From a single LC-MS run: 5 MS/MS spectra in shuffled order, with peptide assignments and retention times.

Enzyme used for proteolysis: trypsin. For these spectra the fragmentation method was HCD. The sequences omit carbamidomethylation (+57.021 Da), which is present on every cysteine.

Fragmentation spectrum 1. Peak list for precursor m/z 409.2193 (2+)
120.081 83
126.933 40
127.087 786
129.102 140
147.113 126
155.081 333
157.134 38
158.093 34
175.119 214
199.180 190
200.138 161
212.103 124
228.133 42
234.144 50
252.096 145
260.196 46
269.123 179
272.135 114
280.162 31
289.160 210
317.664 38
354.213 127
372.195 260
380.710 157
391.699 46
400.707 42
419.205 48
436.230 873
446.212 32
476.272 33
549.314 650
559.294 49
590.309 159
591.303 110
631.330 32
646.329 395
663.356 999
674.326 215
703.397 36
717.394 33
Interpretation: GPNLFNR (confidence 0.99)
Peak identities:
ion	m/z
y5	663.356
y3	436.230
a2	127.087
y4	549.314
y5-NH3	646.329
b2	155.081
y6-NH3 2+	372.195
y1	175.119
y2	289.160
b3	269.123
int. NL-CO	200.138
y6 2+	380.710
b3-NH3	252.096
int. PN	212.103
y2-NH3	272.135
Imm-F	120.081
y3-NH3	419.205
int. NL	228.133
p-NH3 2+	400.707
y1-NH3	158.093
Retention time: 20.1 min

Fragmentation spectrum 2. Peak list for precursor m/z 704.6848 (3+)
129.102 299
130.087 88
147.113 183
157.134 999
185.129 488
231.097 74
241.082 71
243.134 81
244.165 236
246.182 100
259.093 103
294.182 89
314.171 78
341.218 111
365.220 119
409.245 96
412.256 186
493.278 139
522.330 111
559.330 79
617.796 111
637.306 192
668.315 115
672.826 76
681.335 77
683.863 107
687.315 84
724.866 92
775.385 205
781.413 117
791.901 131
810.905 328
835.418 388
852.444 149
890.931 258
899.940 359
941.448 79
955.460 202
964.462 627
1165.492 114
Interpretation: ALEESTDEKEKASGDIYVK (confidence 0.99)
Peak identities:
ion	m/z
a2	157.134
y17 2+	964.462
b2	185.129
y15 2+	835.418
y16 2+	899.940
y1-H2O	129.102
y16-H2O 2+	890.931
y17-H2O 2+	955.460
y1	147.113
y8	852.444
y14 2+	791.901
y7	781.413
y4	522.330
y12 2+	683.863
int. EE	259.093
y2	246.182
y3	409.245
y1-NH3	130.087
int. LE	243.134
b3	314.171
int. EE-CO	231.097
int. EE-H2O	241.082
Retention time: 15.5 min

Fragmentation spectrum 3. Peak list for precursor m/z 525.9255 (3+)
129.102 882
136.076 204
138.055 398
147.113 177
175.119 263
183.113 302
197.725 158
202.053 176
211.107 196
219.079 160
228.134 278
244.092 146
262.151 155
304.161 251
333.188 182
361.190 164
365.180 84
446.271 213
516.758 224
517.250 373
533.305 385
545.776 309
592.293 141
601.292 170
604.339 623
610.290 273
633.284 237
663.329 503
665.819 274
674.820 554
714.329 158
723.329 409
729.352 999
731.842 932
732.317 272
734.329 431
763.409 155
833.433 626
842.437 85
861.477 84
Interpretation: LNEENDEKASLASR (confidence 0.99)
Peak identities:
ion	m/z
y13 2+	731.842
y6	604.339
y12 2+	674.820
y13-NH3 2+	723.329
y5	533.305
y10 2+	545.776
b2	228.134
y12-H2O 2+	665.819
y1	175.119
y4	446.271
b2-NH3	211.107
y3	333.188
y11-H2O 2+	601.292
y2	262.151
int. NE	244.092
y8	861.477
Retention time: 8.6 min

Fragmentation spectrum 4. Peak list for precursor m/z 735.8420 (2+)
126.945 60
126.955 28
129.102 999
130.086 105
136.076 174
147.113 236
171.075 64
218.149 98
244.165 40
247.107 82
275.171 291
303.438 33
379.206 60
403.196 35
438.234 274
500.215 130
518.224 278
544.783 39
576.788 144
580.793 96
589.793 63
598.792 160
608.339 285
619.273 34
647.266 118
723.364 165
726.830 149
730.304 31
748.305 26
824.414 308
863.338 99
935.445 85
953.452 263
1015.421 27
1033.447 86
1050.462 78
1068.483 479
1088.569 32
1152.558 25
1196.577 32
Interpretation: [Gln->pyro-Glu]-QYKDETDGLYGAK (confidence 0.99)
Peak identities:
ion	m/z
y1-H2O	129.102
y10	1068.483
y8	824.414
y3	275.171
y6	608.339
b4	518.224
y4	438.234
y9	953.452
y1	147.113
Imm-Y	136.076
y7	723.364
y11 2+	598.792
p-H2O 2+	726.830
b4-H2O	500.215
b5	647.266
y1-NH3	130.086
b7	863.338
y2	218.149
b9	1033.447
y9-H2O	935.445
a2	247.107
y11-H2O 2+	589.793
b3	403.196
a5	619.273
y11	1196.577
b6-H2O	730.304
Retention time: 25.6 min

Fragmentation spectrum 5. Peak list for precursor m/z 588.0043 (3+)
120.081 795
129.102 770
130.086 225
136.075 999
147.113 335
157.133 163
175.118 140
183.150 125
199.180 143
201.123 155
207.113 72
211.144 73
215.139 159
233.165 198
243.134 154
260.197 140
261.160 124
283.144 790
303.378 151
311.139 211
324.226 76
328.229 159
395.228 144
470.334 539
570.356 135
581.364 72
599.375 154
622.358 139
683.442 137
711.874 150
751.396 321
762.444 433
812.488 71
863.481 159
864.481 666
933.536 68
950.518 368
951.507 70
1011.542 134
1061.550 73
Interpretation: KKLEALESTYEPLLK (confidence 0.99)
Peak identities:
ion	m/z
Imm-Y	136.075
b2 2+	129.102
y4	470.334
y6	762.444
y8	950.518
y1	147.113
y1-NH3	130.086
y7	863.481
int. LE-CO	215.139
int. LE	243.134
y5	599.375
y2	260.197
b6	683.442
b5	570.356
int. PL-CO	183.150
int. PLL	324.226
int. PL	211.144
y9-H2O	1061.550
y5-H2O	581.364
b7	812.488
Retention time: 61.9 min